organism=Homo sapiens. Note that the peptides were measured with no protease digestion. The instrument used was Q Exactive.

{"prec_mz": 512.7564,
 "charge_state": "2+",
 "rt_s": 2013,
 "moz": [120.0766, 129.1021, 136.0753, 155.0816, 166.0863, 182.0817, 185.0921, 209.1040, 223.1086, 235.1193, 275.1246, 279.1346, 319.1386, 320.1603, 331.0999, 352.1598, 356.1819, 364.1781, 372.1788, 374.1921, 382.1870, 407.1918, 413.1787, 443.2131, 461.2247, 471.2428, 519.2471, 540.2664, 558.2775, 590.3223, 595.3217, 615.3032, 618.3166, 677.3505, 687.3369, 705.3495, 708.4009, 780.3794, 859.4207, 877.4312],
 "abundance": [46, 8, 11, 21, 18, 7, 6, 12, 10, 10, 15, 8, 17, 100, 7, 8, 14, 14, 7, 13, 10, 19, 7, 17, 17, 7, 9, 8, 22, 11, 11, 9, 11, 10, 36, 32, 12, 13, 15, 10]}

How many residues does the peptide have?
A total of 9 residues.

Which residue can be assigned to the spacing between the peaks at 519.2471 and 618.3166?
The two peaks differ by 99.0695; this matches valine (V), residue mass 99.0684.

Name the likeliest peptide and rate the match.
FPHHVSPGF
Estimated confidence: high
Close rivals: -

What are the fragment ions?
155.0816 internal PG, 166.0863 y1+, 185.0921 internal SP, 223.1086 y2+, 235.1193 internal PH, 275.1246 internal HH, 320.1603 y3+, 364.1781 b3-H2O+, 372.1788 internal PHH, 374.1921 internal HHV, 382.1870 b3+, 407.1918 y4+, 461.2247 internal HHVS, 471.2428 internal PHHV, 519.2471 b4+, 558.2775 internal PHHVS, 590.3223 a5+, 618.3166 b5+, 677.3505 a6+, 687.3369 b6-H2O+, 705.3495 b6+, 780.3794 y7+, 859.4207 b8+, 877.4312 y8+

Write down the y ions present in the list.
y1, y2, y3, y4, y7 and y8.

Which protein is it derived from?
Cytoplasmic polyadenylation element-binding protein 4 (CPEB4, Q17RY0), residues 210 to 218.

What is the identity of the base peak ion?
m/z 320.1603 is y3+: the last 3 residues (PGF), charge 1+.

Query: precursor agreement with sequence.
+5.5 ppm, based on a calculated m/z of 512.7536.